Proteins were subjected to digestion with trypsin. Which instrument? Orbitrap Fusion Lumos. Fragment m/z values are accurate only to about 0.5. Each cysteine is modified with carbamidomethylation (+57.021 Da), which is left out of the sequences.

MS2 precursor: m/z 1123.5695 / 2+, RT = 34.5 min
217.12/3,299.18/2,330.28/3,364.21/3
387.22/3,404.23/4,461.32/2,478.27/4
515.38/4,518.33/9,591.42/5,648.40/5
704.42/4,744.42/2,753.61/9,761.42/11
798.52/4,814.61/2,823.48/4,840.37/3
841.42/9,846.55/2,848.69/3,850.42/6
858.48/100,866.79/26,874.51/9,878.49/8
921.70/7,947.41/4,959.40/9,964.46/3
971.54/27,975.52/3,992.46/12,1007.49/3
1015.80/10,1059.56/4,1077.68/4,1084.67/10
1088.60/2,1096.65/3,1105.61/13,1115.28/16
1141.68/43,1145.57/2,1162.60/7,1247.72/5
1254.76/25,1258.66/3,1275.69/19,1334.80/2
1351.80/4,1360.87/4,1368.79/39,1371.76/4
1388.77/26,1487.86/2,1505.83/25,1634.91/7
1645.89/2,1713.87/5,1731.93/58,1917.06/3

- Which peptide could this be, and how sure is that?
  #1 SELGQPEHNLGLLPGWGGTQR | 0.99

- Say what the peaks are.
  y3 +TQR (404.23), y4 +G (461.32), y5 +G (518.33), y6 +W (704.42), y7 +G (761.42), y8 +P (858.48), y9 +L (971.54), y10 +L (1084.67), y11 +G (1141.68), y12 +L (1254.76), y13 +N (1368.79), y14 +H (1505.83), y14++ (753.61), y15 +E (1634.91), y16 +P (1731.93), y16++ (866.79), y18 +GQ (1917.06), y18++ (959.40), y19++ +L (1015.80), b2 +SE (217.12), b3 +L (330.28), b5 +GQ (515.38), b8 +PEH (878.49), b9 +N (992.46), b10 +L (1105.61), b11 +G (1162.60), b12 +L (1275.69), b13 +L (1388.77), y8-H2O (840.37), y8-NH3 (841.42), y13-NH3 (1351.80), y14-H2O (1487.86), y16-H2O (1713.87), b9-NH3 (975.52), b10-NH3 (1088.60), b11-NH3 (1145.57), b12-NH3 (1258.66), b13-NH3 (1371.76), a8 (850.42), a9 (964.46), a10 (1077.68), a12 (1247.72), a13 (1360.87)

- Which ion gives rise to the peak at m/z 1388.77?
  The identity of the m/z 1388.77 peak is b13: the first 13 residues (SELGQPEHNLGLL), charge 1+.

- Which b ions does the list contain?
  b2, b3, b5, b8, b9, b10, b11, b12 and b13.